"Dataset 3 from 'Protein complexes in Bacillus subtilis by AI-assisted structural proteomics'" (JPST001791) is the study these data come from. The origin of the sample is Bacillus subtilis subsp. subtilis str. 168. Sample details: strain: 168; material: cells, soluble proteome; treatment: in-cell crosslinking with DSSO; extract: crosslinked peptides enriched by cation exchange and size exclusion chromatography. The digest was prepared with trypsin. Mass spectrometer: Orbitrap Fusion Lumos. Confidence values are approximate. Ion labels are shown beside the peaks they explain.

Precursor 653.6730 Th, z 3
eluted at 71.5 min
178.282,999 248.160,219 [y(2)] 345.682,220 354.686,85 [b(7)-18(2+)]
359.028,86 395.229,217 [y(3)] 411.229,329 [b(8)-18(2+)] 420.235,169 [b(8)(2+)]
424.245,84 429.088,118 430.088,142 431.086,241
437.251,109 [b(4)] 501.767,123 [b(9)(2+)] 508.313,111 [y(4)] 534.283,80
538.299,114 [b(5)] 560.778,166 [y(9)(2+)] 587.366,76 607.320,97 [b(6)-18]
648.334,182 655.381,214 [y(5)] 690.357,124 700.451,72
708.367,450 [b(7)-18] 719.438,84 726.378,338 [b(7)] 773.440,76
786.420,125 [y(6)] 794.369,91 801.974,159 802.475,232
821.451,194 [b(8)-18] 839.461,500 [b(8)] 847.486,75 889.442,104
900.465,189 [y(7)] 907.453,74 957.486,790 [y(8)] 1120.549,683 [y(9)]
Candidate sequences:
1. HSVITSTLYGNMFLFTK	99%
Mods: none
Error: +0.0 ppm
Share of listed intensity explained: 61%
Bonds covered: 11 of 16
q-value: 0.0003
From protein: Type II restriction enzyme BsuMI component YdjA (ydjA, O34303)
Protein's organism: Bacillus subtilis
Residues whose order the peaks leave open: H1-I4, S6-T7, T16-K17